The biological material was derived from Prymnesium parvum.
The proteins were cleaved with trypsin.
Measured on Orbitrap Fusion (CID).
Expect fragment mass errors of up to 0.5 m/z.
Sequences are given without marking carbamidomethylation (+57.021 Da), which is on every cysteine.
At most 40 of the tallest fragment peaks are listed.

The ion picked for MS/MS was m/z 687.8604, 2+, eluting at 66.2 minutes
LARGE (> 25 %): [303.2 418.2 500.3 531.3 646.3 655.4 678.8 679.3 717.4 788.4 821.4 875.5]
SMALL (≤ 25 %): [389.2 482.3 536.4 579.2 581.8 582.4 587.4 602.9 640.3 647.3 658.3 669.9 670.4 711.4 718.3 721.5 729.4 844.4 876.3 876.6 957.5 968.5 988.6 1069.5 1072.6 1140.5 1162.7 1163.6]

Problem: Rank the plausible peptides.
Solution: VISSLSAADIDQR
Confidence in the match: almost certain
Close rivals: -

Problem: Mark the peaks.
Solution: [(303.2, "y2"), (418.2, "y3"), (531.3, "y4"), (646.3, "y5"), (717.4, "y6"), (788.4, "y7"), (875.5, "y8"), (988.6, "y9"), (1162.7, "y11"), (581.8, "y11++"), (500.3, "b5"), (587.4, "b6"), (658.3, "b7"), (729.4, "b8"), (844.4, "b9"), (957.5, "b10"), (1072.6, "b11"), (482.3, "b5-H2O"), (640.3, "b7-H2O"), (711.4, "b8-H2O"), (678.8, "parent-H2O++"), (647.3, "y5 isotope"), (718.3, "y6 isotope"), (876.3, "y8 isotope")]